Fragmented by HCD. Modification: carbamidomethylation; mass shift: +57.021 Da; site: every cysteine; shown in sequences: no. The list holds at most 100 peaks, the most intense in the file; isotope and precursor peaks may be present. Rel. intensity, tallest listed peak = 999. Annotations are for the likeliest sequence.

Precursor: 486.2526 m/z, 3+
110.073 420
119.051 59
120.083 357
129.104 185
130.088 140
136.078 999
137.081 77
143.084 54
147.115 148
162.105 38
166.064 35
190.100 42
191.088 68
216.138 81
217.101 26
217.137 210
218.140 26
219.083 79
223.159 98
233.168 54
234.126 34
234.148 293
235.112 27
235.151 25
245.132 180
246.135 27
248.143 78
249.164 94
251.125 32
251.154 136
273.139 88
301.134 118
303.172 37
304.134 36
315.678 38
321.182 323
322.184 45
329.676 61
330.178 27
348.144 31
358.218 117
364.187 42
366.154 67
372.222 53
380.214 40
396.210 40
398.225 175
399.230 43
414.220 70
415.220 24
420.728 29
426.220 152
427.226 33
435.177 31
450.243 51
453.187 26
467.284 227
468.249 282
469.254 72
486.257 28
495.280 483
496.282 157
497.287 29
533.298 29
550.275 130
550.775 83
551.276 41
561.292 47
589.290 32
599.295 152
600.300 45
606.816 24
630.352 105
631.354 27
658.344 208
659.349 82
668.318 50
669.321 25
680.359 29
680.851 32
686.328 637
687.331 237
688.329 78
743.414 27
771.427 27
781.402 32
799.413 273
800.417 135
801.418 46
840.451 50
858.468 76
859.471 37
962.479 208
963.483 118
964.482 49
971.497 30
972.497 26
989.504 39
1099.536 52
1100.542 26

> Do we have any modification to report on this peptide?
No.

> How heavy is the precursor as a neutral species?
Evaluating 3 × (m/z − 1.00728) gives 1455.736 Da.

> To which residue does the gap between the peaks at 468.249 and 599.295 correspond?
The separation is 131.046, consistent with methionine (M) at residue mass 131.040.

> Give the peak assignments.
147.115 y1 +K, 234.148 y2 +S, 321.182 y3 +S, 468.249 y4 +F, 599.295 y5 +M, 686.328 y6 +S, 799.413 y7 +L, 962.479 y8 +Y, 1099.536 y9 +H, 550.275 y9^2, 606.816 y10^2 +L, 680.359 y11^2 +F, 245.132 b2 +PF, 358.218 b3 +L, 495.280 b4 +H, 248.143 b4^2, 658.344 b5 +Y, 329.676 b5^2, 771.427 b6 +L, 858.468 b7 +S, 989.504 b8 +M, 129.104 y1-18, 130.088 y1-17, 216.138 y2-18, 303.172 y3-18, 450.243 y4-18, 668.318 y6-18, 781.402 y7-18, 840.451 b7-18, 420.728 b7-18^2, 971.497 b8-18, 217.137 a2, 467.284 a4, 630.352 a5, 486.257 precursor^3, 191.088 int(SM-28), 217.101 int(FS-18), 219.083 int(SM), 223.159 int(LH-28), 235.112 int(FS), 251.154 int(LH), 273.139 int(HY-28), 301.134 int(HY), 348.144 int(SMF-18), 366.154 int(SMF), 398.225 int(FLH), 414.220 int(LHY), 453.187 int(SMFS), 561.292 int(FLHY), 110.073 imm. H, 120.083 imm. F, 136.078 imm. Y, 137.081 imm. Y 13C, 218.140 a2 13C, 235.151 y2 13C, 246.135 b2 13C, 322.184 y3 13C, 330.178 b5^2 13C, 399.230 int(FLH) 13C, 415.220 int(LHY) 13C, 469.254 y4 13C, 496.282 b4 13C, 497.287 b4 13C2, 550.775 y9^2 13C, 551.276 y9^2 13C2, 600.300 y5 13C, 631.354 a5 13C, 659.349 b5 13C, 669.321 y6-18 13C, 687.331 y6 13C, 688.329 y6 13C2, 800.417 y7 13C, 801.418 y7 13C2, 859.471 b7 13C, 963.483 y8 13C, 964.482 y8 13C2, 972.497 b8-18 13C, 1100.542 y9 13C

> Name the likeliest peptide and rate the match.
- PFLHYLSMFSSK - 99%

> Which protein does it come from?
Coronin-1A (CORO1A, P31146), residues 302 to 313.